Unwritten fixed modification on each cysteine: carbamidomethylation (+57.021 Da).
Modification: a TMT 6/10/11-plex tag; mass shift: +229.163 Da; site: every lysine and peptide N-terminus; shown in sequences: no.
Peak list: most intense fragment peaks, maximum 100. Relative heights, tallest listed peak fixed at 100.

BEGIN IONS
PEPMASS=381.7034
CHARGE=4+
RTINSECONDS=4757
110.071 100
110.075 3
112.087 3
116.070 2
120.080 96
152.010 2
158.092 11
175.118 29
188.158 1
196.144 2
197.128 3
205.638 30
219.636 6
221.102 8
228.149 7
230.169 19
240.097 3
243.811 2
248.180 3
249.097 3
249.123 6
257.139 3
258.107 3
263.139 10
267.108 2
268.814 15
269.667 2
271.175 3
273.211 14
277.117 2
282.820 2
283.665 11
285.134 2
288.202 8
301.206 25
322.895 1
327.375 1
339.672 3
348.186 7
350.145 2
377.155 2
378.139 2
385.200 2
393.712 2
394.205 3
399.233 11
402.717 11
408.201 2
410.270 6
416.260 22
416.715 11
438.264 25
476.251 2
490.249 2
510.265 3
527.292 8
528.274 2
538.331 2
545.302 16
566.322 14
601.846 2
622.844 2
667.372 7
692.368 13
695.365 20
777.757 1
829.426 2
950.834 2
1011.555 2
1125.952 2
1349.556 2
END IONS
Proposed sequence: AHQEHFEQIR, probability 99%
Modified residues: only the fixed ones | Intensity explained: 79% | Measured neutral mass: 1522.784 Da
Peak annotations:
175.118  y1
288.202  y2
416.260  y3
545.302  y4
692.368  y5
829.426  y6
301.206  b1
438.264  b2
219.636  b2++
566.322  b3
283.665  b3++
695.365  b4
348.186  b4++
416.715  b5++
490.249  b6++
158.092  y1-NH3
271.175  y2-NH3
399.233  y3-NH3
527.292  y4-H2O
528.274  y4-NH3
339.672  b4-NH3++
408.201  b5-NH3++
273.211  a1
410.270  a2
538.331  a3
667.372  a4
240.097  internal QE-H2O
249.097  internal EH-H2O
249.123  internal FE-CO
257.139  internal HF-CO
258.107  internal QE
267.108  internal EH
277.117  internal FE
285.134  internal HF
110.071  immonium H
112.087  immonium R-NH3
120.080  immonium F
230.169  intact tag

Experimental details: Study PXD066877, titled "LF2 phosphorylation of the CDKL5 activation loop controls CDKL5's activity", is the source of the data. The sample derives from Chlamydomonas reinhardtii. Experimental condition: method: TMT 6-plex, Q Exactive Plus. The proteins had been digested by trypsin. Tandem mass spectra were obtained by HCD.